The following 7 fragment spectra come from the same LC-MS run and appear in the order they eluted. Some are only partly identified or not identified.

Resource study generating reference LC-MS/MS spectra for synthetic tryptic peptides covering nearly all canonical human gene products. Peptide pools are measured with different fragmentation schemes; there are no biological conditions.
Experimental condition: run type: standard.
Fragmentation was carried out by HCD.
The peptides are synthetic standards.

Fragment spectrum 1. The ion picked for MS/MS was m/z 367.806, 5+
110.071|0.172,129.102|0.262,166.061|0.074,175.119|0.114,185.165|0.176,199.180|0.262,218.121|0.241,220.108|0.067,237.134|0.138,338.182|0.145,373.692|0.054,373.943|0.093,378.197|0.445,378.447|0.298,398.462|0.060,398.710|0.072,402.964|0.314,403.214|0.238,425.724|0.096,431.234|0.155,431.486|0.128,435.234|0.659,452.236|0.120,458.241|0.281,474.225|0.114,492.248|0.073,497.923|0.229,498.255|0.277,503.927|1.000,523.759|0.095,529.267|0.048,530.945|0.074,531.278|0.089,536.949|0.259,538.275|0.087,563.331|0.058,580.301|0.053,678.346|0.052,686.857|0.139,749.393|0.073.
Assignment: LIVHQRTHTGEKPYR
Certainty: 0.99
PTMs: none
Elemental formula: C81H131N27O22
Share of listed intensity explained: 50%
Peak labels:
  503.93 y12^3+
  435.23 y3
  458.24 y11^3+
  199.18 a2
  536.95 y13^3+
  218.12 y3^2+
  110.07 imm H
  338.18 y2
  686.86 y11^2+
  237.13 internal VH
  175.12 y1
  425.72 y7^2+
  749.39 y6
  563.33 y4
  678.35 y11-NH3^2+

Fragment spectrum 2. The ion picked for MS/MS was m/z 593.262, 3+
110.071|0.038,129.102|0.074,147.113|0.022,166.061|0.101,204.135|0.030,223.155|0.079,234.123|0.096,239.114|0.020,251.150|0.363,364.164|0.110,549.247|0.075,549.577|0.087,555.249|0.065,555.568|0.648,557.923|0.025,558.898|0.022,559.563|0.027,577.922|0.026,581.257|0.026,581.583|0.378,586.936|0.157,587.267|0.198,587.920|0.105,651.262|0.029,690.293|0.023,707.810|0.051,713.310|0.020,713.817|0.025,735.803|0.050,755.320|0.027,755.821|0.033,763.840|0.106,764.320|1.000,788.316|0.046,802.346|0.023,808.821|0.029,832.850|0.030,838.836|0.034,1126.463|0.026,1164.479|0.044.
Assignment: LHGGQRPYEC[+57.0215]TDC[+57.0215]GK
Certainty: 0.90
PTMs: carbamidomethylation on C10 and carbamidomethylation on C13
Elemental formula: C72H112N24O25S2
Share of listed intensity explained: 58%
Peak labels:
  764.32 y13^2+
  555.57 y14^3+
  251.15 b2
  364.16 y3
  223.16 a2
  129.10 y1-H2O
  707.81 b12^2+
  735.80 y12^2+
  110.07 imm H
  755.82 y13-H2O^2+ 13C
  204.14 y2
  832.85 y14^2+
  755.32 y13-H2O^2+
  147.11 y1

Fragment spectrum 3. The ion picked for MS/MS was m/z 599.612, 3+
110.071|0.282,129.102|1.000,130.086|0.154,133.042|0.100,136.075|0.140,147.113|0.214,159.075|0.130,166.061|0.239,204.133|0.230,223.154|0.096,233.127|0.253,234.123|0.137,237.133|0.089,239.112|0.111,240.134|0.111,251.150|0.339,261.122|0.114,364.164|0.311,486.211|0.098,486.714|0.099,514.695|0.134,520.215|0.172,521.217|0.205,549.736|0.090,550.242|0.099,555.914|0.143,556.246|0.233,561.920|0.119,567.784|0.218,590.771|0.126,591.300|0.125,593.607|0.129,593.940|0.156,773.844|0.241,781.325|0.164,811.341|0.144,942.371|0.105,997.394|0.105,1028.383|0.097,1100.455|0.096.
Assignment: IHTGEKPHEC[+57.0215]MIC[+57.0215]GK
Certainty: 0.90
PTMs: carbamidomethylation on C10 and carbamidomethylation on C13
Elemental formula: C74H121N23O23S3
Share of listed intensity explained: 47%
Peak labels:
  129.10 y1-H2O
  251.15 b2
  364.16 y3
  110.07 imm H
  773.84 y13^2+
  204.13 y2
  147.11 y1
  593.94 p-NH3^3+
  130.09 y1-NH3
  593.61 p-H2O^3+
  561.92 y14^3+
  133.04 imm C(cam)
  223.15 a2

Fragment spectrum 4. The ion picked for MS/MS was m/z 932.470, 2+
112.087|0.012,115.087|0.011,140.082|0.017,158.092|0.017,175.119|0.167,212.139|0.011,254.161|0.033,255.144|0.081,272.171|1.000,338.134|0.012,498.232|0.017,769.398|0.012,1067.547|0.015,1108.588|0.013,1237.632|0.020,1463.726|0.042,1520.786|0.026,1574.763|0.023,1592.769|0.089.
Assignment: EPEERNLNLPVWDPR
Certainty: 0.60
Peak labels:
  272.17 y2
  175.12 y1
  1592.77 b13
  255.14 y2-NH3
  254.16 y2-H2O
  1574.76 b13-H2O
  498.23 internal PVWD
  158.09 y1-NH3
  112.09 imm R-NH3
  769.40 y6
  338.13 b3-H2O

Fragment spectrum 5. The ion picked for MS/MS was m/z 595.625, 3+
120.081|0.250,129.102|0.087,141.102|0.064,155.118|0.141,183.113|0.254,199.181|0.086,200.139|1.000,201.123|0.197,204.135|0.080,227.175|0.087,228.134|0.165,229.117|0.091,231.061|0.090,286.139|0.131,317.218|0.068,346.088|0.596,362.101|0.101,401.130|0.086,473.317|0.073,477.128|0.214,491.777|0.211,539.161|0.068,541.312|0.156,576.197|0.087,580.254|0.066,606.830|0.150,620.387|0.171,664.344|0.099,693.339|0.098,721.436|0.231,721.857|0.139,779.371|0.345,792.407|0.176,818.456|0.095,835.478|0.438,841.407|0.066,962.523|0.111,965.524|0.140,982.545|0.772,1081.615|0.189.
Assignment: NLDDDMVFNTFRLGK
Certainty: 0.99
PTMs: none
Elemental formula: C78H121N21O25S
Share of listed intensity explained: 80%
Peak labels:
  200.14 a2
  982.55 y8
  346.09 internal DDD
  835.48 y7
  779.37 y13^2+
  120.08 imm F
  721.44 y6
  477.13 internal DDDM
  491.78 y8^2+
  201.12 internal LD-CO
  1081.62 y9
  620.39 y5
  228.13 b2
  541.31 y9^2+
  606.83 y10^2+
  965.52 y8-NH3
  721.86 y12^2+
  362.10 internal DDM
  664.34 y11^2+
  818.46 y7-NH3
  229.12 internal LD
  231.06 internal DD
  129.10 y1-H2O
  204.14 y2
  473.32 y4
  317.22 y3

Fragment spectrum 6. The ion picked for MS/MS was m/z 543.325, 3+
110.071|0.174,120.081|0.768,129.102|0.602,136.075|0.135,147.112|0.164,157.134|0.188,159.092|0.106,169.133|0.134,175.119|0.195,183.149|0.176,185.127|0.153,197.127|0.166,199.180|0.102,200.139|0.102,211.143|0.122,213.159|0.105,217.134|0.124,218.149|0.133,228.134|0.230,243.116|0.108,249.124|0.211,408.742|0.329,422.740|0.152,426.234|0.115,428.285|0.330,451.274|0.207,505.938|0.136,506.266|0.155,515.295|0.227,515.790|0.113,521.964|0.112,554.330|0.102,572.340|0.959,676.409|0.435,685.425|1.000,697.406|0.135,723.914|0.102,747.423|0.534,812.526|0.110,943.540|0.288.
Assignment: LNLKMFPVIGSPLAK
Certainty: 0.99
PTMs: none
Elemental formula: C77H130N18O18S
Share of listed intensity explained: 66%
Peak labels:
  685.43 y7
  572.34 y6
  120.08 imm F
  129.10 y1-H2O
  747.42 b6
  428.29 y4
  943.54 b8
  228.13 b2
  157.13 internal LA-CO
  183.15 internal PL-CO
  197.13 internal PV
  147.11 y1
  185.13 internal LA
  422.74 b7^2+
  169.13 internal PV-CO
  218.15 y2
  211.14 internal PL
  213.16 internal VI
  200.14 a2
  554.33 y6-H2O

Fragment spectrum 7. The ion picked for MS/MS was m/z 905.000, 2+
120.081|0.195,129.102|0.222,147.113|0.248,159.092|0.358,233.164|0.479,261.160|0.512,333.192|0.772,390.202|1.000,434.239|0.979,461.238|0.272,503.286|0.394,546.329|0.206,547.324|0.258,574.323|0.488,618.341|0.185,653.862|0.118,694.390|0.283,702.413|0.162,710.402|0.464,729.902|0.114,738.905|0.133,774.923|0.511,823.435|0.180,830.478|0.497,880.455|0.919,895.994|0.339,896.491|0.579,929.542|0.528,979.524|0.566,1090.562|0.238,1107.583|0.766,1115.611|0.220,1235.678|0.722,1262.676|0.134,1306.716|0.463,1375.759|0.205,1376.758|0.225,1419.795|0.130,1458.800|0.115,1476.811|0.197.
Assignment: FLELAKQVGEFITWK
Certainty: 0.99
PTMs: none
Elemental formula: C88H133N19O22
Share of listed intensity explained: 98%
Peak labels:
  390.20 b3
  434.24 y3
  880.46 y7
  333.19 y2
  1107.58 y9
  1235.68 y10
  896.49 p-NH3^2+
  979.52 y8
  929.54 b8
  261.16 b2
  774.92 y13^2+
  830.48 b7
  574.32 b5
  233.16 a2
  710.40 y12^2+
  1306.72 y11
  503.29 b4
  159.09 imm W
  895.99 p-H2O^2+
  694.39 y5
  547.32 y4
  147.11 y1
  1090.56 y9-NH3
  1376.76 b12 13C
  129.10 y1-H2O
  1115.61 b10
  546.33 a5
  1375.76 b12
  1476.81 b13
  120.08 imm F
  618.34 y10^2+
  823.44 y6
  702.41 b6
  1262.68 b11
  738.91 b13^2+
  1419.80 y12
  653.86 y11^2+
  1458.80 b13-H2O
  729.90 b13-H2O^2+